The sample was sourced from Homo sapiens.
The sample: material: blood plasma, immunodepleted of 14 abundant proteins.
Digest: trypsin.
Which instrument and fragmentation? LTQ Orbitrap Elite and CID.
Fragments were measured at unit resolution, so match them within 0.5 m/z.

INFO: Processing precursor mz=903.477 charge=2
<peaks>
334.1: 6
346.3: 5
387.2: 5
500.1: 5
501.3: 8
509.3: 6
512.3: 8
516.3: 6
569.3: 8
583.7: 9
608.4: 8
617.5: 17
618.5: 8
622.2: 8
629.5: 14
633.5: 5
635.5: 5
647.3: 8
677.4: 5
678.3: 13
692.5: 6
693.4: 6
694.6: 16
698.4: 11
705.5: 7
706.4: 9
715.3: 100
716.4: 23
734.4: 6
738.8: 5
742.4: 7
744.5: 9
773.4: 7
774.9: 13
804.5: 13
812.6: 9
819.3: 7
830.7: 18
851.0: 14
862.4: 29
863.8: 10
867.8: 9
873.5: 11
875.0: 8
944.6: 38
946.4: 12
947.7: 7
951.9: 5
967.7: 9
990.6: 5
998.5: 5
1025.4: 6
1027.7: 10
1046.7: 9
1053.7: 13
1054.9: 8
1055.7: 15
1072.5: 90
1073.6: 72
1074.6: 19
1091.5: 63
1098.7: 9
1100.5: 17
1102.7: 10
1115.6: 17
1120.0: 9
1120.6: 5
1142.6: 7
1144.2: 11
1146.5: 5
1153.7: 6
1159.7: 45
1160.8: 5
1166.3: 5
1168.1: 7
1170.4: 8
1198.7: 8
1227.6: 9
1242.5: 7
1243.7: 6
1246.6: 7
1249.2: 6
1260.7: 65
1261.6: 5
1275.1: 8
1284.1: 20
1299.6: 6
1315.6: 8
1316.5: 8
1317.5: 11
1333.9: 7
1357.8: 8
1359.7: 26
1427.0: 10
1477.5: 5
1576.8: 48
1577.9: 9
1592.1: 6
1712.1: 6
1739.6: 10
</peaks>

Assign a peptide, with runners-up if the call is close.
LFGEVTSPLFPKPYPN, probability 99%

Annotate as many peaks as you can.
y6 at 715.3, y7 at 862.4, y9 at 1072.5, y10 at 1159.7, y11 at 1260.7, y12 at 1359.7, y14^2+ at 773.4, b6 at 647.3, b7 at 734.4, b9 at 944.6, b10 at 1091.5, b12 at 1316.5, b14 at 1576.8, y6-NH3 at 698.4, y10-NH3 at 1142.6, y11-H2O at 1242.5, b6-H2O at 629.5, b12-NH3 at 1299.6, a7 at 706.4, y9 M+1 at 1073.6, y10 M+1 at 1160.8, y11 M+1 at 1261.6, b14 M+1 at 1577.9

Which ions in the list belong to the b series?
b6, b7, b9, b10, b12 and b14.